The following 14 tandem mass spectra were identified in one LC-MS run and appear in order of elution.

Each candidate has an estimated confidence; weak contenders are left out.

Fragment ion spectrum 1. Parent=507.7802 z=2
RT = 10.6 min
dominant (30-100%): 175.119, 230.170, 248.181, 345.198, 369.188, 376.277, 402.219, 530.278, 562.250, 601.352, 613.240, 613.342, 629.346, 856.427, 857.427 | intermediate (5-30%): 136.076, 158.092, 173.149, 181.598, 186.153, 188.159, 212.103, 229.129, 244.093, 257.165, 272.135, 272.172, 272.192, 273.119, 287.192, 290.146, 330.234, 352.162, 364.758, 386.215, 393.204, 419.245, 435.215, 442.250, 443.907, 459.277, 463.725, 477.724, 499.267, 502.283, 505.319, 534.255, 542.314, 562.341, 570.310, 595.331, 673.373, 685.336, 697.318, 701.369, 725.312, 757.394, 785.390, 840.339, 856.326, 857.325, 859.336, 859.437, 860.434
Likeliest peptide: [TMT6plex]-GDQVPNR
How sure: 0.90
Runners-up: n/a
Peak identities: y(1)-NH3 (158.092), y(1) (175.119), whole tag (230.170), y(2)-NH3 (272.135), b(1) (287.192), y(3)-NH3 (369.188), y(3) (386.215), b(2) (402.219), precursor-NH3++ (499.267), a(3) (502.283), b(3) (530.278), a(4) (601.352), y(5) (613.342), b(4) (629.346)

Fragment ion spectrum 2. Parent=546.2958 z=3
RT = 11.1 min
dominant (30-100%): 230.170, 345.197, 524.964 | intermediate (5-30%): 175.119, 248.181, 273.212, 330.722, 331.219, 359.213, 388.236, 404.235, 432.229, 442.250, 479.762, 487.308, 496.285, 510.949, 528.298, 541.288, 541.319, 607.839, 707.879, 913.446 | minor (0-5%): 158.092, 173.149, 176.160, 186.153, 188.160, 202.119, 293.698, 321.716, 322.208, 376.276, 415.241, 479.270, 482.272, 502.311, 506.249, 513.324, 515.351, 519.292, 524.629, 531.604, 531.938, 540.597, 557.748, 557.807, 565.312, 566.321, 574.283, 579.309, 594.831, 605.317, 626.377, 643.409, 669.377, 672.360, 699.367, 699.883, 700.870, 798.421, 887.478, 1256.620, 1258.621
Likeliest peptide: [TMT6plex]-EM[Oxidation]VQEDQK[TMT6plex]R
How sure: 0.99
Runners-up: n/a
Peak identities: y(1)-NH3 (158.092), y(1) (175.119), whole tag (230.170), y(3)-NH3++ (322.208), y(3)++ (330.722), a(1) (331.219), b(1) (359.213), y(4)++ (388.236), b(2)-CH4SO (442.250), b(2) (506.249), y(2)-NH3 (515.351), precursor-CH4SO+++ (524.964), b(3)-CH4SO (541.319), y(7)-NH3++ (557.807), y(7)++ (566.321), b(3) (605.317), y(3)-NH3 (643.409), b(4)-CH4SO (669.377), b(5)-CH4SO (798.421), y(5)-NH3 (887.478), b(6)-CH4SO (913.446)

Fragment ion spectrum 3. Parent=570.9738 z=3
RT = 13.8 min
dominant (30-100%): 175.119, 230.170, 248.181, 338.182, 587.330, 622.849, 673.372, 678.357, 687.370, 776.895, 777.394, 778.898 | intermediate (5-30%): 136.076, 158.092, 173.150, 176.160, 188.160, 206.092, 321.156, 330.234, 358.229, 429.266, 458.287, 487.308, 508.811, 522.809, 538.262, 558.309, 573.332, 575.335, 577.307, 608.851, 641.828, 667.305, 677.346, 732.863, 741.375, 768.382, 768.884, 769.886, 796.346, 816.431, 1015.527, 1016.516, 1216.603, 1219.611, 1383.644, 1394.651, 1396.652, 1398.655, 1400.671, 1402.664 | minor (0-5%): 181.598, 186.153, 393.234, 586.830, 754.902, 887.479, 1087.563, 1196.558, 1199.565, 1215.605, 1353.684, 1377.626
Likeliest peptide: [TMT6plex]-QAEK[TMT6plex]EEAEYR
How sure: 0.99
Runners-up: n/a
Peak identities: imm Y (136.076), y(1)-NH3 (158.092), y(1) (175.119), whole tag (230.170), y(2)-NH3 (321.156), a(1) (330.234), y(2) (338.182), b(1) (358.229), b(2) (429.266), b(4)++ (458.287), int(EK[TMT6plex]) (487.308), b(5)++ (522.809), y(4) (538.262), b(3) (558.309), y(7)++ (577.307), b(6)++ (587.330), b(7)++ (622.849), y(8)++ (641.828), y(5) (667.305), y(9)++ (677.346), b(8)++ (687.370), y(6) (796.346), y(9) (1353.684)

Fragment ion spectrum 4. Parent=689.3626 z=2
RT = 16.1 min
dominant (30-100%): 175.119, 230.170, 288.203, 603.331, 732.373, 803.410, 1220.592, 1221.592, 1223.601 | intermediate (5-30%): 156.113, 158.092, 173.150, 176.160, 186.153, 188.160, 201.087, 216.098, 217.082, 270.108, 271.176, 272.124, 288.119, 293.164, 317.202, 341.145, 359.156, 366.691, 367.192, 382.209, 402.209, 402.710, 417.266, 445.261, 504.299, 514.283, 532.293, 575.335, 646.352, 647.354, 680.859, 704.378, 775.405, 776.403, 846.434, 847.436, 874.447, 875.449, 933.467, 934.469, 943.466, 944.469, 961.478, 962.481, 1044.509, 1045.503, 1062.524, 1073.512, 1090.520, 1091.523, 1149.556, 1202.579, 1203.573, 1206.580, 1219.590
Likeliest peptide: [TMT6plex]-SQSAEAASELR
How sure: 0.99
Runners-up: n/a
Peak identities: y(1)-NH3 (158.092), y(1) (175.119), int(AE) (201.087), int(QS) (216.098), int(SE) (217.082), whole tag (230.170), int(SAE-H2O) (270.108), y(2)-NH3 (271.176), int(AEA) (272.124), int(SAE) (288.119), y(2) (288.203), b(1) (317.202), int(SAEA) (359.156), a(2) (417.266), b(2) (445.261), a(3) (504.299), b(3)-H2O (514.283), b(3) (532.293), a(4) (575.335), b(4) (603.331), y(6) (646.352), a(5) (704.378), b(5) (732.373), b(6) (803.410), y(8) (846.434), b(7) (874.447), y(9) (933.467), b(8)-H2O (943.466), b(8) (961.478), a(9) (1062.524), b(9) (1090.520)

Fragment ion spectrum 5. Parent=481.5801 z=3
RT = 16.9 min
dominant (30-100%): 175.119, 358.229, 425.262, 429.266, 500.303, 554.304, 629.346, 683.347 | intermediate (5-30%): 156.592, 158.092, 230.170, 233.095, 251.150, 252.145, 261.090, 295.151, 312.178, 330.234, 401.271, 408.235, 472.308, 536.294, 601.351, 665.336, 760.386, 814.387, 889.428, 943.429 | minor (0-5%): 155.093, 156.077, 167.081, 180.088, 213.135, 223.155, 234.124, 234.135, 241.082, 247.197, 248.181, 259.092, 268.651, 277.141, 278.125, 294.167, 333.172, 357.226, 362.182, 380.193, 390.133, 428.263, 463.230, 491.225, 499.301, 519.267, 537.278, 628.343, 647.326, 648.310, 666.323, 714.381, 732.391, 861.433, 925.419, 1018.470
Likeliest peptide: [TMT6plex]-QAAEMEELHR
How sure: 0.99
Runners-up: n/a
Peak identities: y(2)++ (156.592), y(1)-NH3 (158.092), y(1) (175.119), y(3)++ (213.135), int(LH-CO) (223.155), whole tag (230.170), int(EM-CO) (233.095), int(EE-H2O) (241.082), int(LH) (251.150), int(EE) (259.092), int(EM) (261.090), y(4)-H2O++ (268.651), y(2)-H2O (294.167), y(2)-NH3 (295.151), y(2) (312.178), a(1) (330.234), y(5)-H2O++ (333.172), b(1) (358.229), int(ELH-H2O) (362.182), int(ELH) (380.193), int(EME) (390.133), a(2) (401.271), y(3)-NH3 (408.235), y(3) (425.262), b(2) (429.266), a(3) (472.308), b(3) (500.303), y(4)-H2O (536.294), y(4)-NH3 (537.278), y(4) (554.304), a(4) (601.351), b(4) (629.346), y(5)-H2O (665.336), y(5)-NH3 (666.323), y(5) (683.347), a(5) (732.391), b(5) (760.386), y(6) (814.387), a(6) (861.433), b(6) (889.428), y(7)-H2O (925.419), y(7) (943.429), b(7) (1018.470)

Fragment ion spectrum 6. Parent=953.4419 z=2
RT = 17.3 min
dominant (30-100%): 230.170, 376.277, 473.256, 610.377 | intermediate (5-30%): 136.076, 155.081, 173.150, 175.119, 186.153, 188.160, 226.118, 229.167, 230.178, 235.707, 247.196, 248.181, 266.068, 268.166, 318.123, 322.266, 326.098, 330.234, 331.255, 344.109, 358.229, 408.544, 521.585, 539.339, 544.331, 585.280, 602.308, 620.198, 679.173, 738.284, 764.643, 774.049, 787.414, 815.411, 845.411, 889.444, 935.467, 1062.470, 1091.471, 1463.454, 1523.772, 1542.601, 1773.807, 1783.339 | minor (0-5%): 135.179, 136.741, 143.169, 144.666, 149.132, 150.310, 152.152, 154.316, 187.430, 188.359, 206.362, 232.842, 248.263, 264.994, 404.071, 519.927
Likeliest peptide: [TMT6plex]-QDVNEC[Carbamidomethyl]SQNPGLC[Carbamidomethyl]R
How sure: 0.90
Runners-up: n/a
Peak identities: y(1) (175.119), whole tag (230.170), y(2)-NH3 (318.123), a(1) (330.234), b(1) (358.229), b(2) (473.256), a(3) (544.331), y(5)-NH3 (585.280), y(5) (602.308), a(5) (787.414), b(5) (815.411), b(7) (1062.470), y(9) (1091.471)

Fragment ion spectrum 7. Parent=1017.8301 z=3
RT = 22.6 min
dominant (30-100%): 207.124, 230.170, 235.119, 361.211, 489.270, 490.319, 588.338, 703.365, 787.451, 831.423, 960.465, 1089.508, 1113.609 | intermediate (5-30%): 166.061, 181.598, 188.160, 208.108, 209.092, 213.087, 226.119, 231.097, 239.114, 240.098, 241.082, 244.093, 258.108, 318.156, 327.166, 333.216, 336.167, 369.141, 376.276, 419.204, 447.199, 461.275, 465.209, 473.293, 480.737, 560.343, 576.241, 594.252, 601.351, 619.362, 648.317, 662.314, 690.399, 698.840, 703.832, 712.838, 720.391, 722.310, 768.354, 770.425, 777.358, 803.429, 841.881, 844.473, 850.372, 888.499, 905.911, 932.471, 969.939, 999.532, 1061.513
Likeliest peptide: [TMT6plex]-MQVDQEEPHTEEQQPQTPAENK[TMT6plex]
How sure: 0.99
Runners-up: n/a
Peak identities: int(PH-CO) (207.124), int(TE-H2O) (213.087), int(QP) (226.119), whole tag (230.170), int(TE) (231.097), int(PH) (235.119), int(HT) (239.114), int(QE-H2O) (240.098), int(DQ) (244.093), int(QE) (258.108), int(PHT-H2O) (318.156), int(PQT) (327.166), a(1) (333.216), int(PHT) (336.167), b(1) (361.211), y(1) (376.276), a(2) (461.275), int(EPHT) (465.209), y(2)-NH3 (473.293), b(2) (489.270), y(2) (490.319), a(3) (560.343), b(3) (588.338), int(PHTEE) (594.252), y(3)-H2O (601.351), y(3) (619.362), b(9)++ (662.314), y(4) (690.399), b(4) (703.365), b(10)-H2O++ (703.832), b(10)++ (712.838), int(PHTEEQ) (722.310), b(11)-H2O++ (768.354), y(5)-NH3 (770.425), b(11)++ (777.358), y(5) (787.451), a(5) (803.429), b(5) (831.423), b(12)++ (841.881), y(6) (888.499), b(13)++ (905.911), a(6) (932.471), b(6) (960.465), b(14)++ (969.939), y(7)-NH3 (999.532), a(7) (1061.513), b(7) (1089.508), y(8) (1113.609)

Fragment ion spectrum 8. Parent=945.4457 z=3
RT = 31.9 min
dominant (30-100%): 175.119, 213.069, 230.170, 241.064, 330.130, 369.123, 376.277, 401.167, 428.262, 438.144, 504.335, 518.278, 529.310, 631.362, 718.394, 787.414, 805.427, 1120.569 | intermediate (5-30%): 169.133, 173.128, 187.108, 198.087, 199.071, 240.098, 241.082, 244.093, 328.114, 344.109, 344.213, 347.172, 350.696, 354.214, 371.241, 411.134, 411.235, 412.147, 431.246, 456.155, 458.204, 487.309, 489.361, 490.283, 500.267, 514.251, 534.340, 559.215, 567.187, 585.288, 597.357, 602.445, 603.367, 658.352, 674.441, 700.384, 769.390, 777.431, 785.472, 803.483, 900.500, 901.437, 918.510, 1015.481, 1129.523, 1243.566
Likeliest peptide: [TMT6plex]-NSSLSSLSDVDQENNNNEETGPVR
How sure: 0.99
Runners-up: n/a
Peak identities: y(1) (175.119), whole tag (230.170), int(DQ) (244.093), int(DVD) (330.130), b(1) (344.213), y(3)-NH3 (354.214), y(3) (371.241), y(4)-NH3 (411.235), y(4) (428.262), b(2) (431.246), a(3) (490.283), b(3)-H2O (500.267), b(3) (518.278), y(5) (529.310), a(4) (603.367), b(4) (631.362), y(6) (658.352), b(5)-H2O (700.384), b(5) (718.394), y(7)-H2O (769.390), a(6) (777.431), b(6)-H2O (787.414), b(6) (805.427), b(7)-H2O (900.500), y(8) (901.437), b(7) (918.510), y(9) (1015.481), b(9) (1120.569), y(10) (1129.523), y(11) (1243.566)

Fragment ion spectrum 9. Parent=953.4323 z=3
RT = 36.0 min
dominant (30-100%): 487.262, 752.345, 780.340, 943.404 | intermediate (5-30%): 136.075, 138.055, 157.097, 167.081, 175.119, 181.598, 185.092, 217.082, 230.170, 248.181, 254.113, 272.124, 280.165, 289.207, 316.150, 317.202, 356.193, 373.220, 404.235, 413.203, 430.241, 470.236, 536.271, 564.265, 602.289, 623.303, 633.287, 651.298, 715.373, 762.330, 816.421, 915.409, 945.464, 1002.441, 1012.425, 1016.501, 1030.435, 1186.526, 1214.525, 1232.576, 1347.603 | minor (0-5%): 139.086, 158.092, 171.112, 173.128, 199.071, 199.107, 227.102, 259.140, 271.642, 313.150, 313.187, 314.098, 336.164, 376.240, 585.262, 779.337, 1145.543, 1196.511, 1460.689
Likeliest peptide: [TMT6plex]-SSC[Carbamidomethyl]SEYSPSPSLDSEAETLDGGPTR
How sure: 0.99
Runners-up: n/a
Peak identities: imm Y (136.075), int(SP-CO) (157.097), y(1)-NH3 (158.092), int(SP-H2O) (167.081), int(PT-CO) (171.112), y(1) (175.119), int(SP) (185.092), int(SE-H2O) (199.071), int(PT) (199.107), int(SE) (217.082), whole tag (230.170), int(SPS-H2O) (254.113), y(2)-NH3 (259.140), int(SPS) (272.124), a(1) (289.207), int(GGPT) (313.150), int(SLD) (316.150), b(1) (317.202), y(3)-NH3 (356.193), y(3) (373.220), a(2) (376.240), b(2) (404.235), int(PSLD) (413.203), y(4) (430.241), y(5)-NH3 (470.236), y(5) (487.262), a(3) (536.271), b(3) (564.265), y(6)-NH3 (585.262), y(6) (602.289), a(4) (623.303), b(4)-H2O (633.287), b(4) (651.298), y(7) (715.373), a(5) (752.345), b(5)-H2O (762.330), b(5) (780.340), y(8) (816.421), a(6) (915.409), b(6) (943.404), y(9) (945.464), a(7) (1002.441), b(7)-H2O (1012.425), y(10) (1016.501), b(7) (1030.435), y(11) (1145.543), a(9) (1186.526), b(9)-H2O (1196.511), b(9) (1214.525), y(12) (1232.576), y(13) (1347.603), y(14) (1460.689)

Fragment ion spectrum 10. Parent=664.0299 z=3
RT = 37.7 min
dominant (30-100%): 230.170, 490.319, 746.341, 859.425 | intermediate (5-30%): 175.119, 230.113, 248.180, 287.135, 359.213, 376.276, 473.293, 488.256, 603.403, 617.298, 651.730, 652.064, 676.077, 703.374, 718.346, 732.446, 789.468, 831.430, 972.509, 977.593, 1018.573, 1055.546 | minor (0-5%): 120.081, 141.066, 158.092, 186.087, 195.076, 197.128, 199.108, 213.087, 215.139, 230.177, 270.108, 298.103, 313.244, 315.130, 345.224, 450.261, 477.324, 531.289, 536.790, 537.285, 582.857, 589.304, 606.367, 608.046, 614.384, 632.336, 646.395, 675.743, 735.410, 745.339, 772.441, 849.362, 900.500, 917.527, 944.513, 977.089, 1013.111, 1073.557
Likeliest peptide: [TMT6plex]-EEEELITQGELNK[TMT6plex]
How sure: 0.99
Runners-up: n/a
Peak identities: int(QG-CO) (158.092), int(QG) (186.087), int(IT-H2O) (197.128), int(IT) (215.139), int(TQ) (230.113), whole tag (230.170), int(TQG) (287.135), int(QGE) (315.130), b(1) (359.213), y(1) (376.276), y(6)-H2O++ (450.261), y(2)-NH3 (473.293), b(2) (488.256), y(2) (490.319), a(3) (589.304), y(3) (603.403), b(3) (617.298), a(4) (718.346), y(4) (732.446), b(4) (746.341), y(5)-NH3 (772.441), y(5) (789.468), a(5) (831.430), b(5) (859.425), y(6)-NH3 (900.500), y(6) (917.527), a(6) (944.513), b(6) (972.509), y(7) (1018.573), b(7)-H2O (1055.546), b(7) (1073.557)

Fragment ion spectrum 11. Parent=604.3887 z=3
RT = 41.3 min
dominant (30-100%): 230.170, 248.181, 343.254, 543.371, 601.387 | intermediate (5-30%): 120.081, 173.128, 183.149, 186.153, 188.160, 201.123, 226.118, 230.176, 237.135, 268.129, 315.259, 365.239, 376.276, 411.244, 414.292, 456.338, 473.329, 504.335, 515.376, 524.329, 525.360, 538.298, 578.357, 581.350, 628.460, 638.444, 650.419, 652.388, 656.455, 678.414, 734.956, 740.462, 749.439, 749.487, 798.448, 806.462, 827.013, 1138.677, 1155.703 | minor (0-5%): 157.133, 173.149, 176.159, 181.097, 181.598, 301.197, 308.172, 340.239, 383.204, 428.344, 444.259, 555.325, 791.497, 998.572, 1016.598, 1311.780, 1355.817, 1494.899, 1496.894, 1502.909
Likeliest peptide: [TMT6plex]-LLSLPTSLRPQK[TMT6plex]
How sure: 0.99
Runners-up: n/a
Peak identities: int(LS-CO) (173.128), int(LS) (201.123), int(PQ) (226.118), whole tag (230.170), y(3)++ (301.197), a(1) (315.259), b(1) (343.254), y(1) (376.276), a(2) (428.344), b(2) (456.338), y(2) (504.335), a(3) (515.376), b(3)-H2O (525.360), b(3) (543.371), int(PTSLR) (555.325), y(8)++ (578.357), y(3) (601.387), a(4) (628.460), b(4)-H2O (638.444), b(4) (656.455), y(10)++ (678.414), y(11)++ (734.956), y(4)-NH3 (740.462), y(8)-NH3 (1138.677), y(8) (1155.703), y(10) (1355.817)

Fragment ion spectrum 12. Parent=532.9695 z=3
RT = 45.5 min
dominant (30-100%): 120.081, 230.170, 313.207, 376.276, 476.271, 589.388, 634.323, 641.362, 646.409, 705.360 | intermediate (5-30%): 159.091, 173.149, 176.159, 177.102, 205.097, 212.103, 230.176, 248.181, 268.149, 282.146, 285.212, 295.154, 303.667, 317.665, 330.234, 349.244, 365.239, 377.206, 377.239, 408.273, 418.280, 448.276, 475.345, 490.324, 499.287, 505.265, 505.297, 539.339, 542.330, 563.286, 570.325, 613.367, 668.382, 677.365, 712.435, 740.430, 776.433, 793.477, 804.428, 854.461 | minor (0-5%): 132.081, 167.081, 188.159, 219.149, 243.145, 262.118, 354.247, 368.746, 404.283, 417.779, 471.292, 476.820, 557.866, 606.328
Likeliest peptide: [TMT6plex]-M[Oxidation]WAAVFGGGVK[TMT6plex]
How sure: 0.99
Runners-up: n/a
Peak identities: imm F (120.081), imm W (159.091), int(FG-CO) (177.102), int(FG) (205.097), whole tag (230.170), int(FGG) (262.118), y(1) (376.276), b(1) (377.206), y(2) (475.345), b(2)-CH4SO (499.287), b(2) (563.286), b(3)-CH4SO (570.325), y(4) (589.388), a(3) (606.328), b(3) (634.323), b(4)-CH4SO (641.362), y(5) (646.409), a(4) (677.365), b(4) (705.360), b(5)-CH4SO (740.430), a(5) (776.433), y(6) (793.477), b(5) (804.428)

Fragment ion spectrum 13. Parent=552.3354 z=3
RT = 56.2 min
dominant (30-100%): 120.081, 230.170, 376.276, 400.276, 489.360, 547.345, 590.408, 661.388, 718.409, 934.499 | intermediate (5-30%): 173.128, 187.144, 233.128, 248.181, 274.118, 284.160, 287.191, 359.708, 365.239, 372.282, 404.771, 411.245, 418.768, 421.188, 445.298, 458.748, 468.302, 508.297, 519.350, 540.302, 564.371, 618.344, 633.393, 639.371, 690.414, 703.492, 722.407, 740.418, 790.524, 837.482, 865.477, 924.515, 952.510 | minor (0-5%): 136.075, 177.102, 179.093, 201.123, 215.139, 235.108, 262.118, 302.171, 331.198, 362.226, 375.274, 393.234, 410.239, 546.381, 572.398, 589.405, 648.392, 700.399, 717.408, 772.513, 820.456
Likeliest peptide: [TMT6plex]-GIFNGFSITLK[TMT6plex]
How sure: 0.99
Runners-up: n/a
Peak identities: imm F (120.081), int(SI-CO) (173.128), int(IT-CO) (187.144), int(SI) (201.123), int(IT) (215.139), whole tag (230.170), int(FS) (235.108), int(FN) (262.118), int(SIT-H2O) (284.160), b(1) (287.191), int(SIT) (302.171), a(2) (372.282), y(1) (376.276), b(2) (400.276), y(2) (489.360), a(3) (519.350), b(3) (547.345), y(3)-H2O (572.398), y(3) (590.408), a(4) (633.393), b(4) (661.388), a(5) (690.414), b(5)-H2O (700.399), y(4) (703.492), b(5) (718.409), y(5)-H2O (772.513), y(5) (790.524), a(6) (837.482), b(6) (865.477), a(7) (924.515), b(7)-H2O (934.499), b(7) (952.510)

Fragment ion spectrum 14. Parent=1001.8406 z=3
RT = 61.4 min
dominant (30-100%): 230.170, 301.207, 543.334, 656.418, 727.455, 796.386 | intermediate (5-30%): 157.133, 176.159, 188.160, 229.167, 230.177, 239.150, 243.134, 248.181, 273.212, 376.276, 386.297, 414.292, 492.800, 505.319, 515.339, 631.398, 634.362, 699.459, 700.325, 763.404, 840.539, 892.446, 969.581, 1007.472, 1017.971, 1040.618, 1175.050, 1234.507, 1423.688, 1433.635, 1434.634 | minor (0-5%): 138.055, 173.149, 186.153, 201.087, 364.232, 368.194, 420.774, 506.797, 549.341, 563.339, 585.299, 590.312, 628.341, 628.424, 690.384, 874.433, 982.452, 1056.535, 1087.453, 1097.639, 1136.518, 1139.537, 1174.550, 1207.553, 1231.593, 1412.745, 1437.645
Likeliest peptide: [TMT6plex]-ALELAIEAGAEDVREAEDEEEEK[TMT6plex]
How sure: 0.99
Runners-up: n/a
Peak identities: int(EA) (201.087), whole tag (230.170), int(LE) (243.134), a(1) (273.212), b(1) (301.207), y(1) (376.276), a(2) (386.297), b(2) (414.292), y(2) (505.319), a(3) (515.339), b(3) (543.334), a(4) (628.424), y(3) (634.362), b(4) (656.418), a(5) (699.459), b(5) (727.455), y(4) (763.404), y(11)++ (796.386), b(6) (840.539), y(5)-H2O (874.433), y(5) (892.446), b(7) (969.581), y(15)++ (982.452), y(6) (1007.472), y(16)++ (1017.971), b(8) (1040.618), b(18)++ (1056.535), b(9) (1097.639), y(7) (1136.518), y(19)++ (1174.550), y(19)++ isotope (1175.050), y(8) (1207.553), b(12) (1412.745)

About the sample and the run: This one is from Rattus norvegicus. Recorded for this sample: material: whole brain. The enzyme used for digestion was trypsin. Acquisition: HCD on Orbitrap Fusion.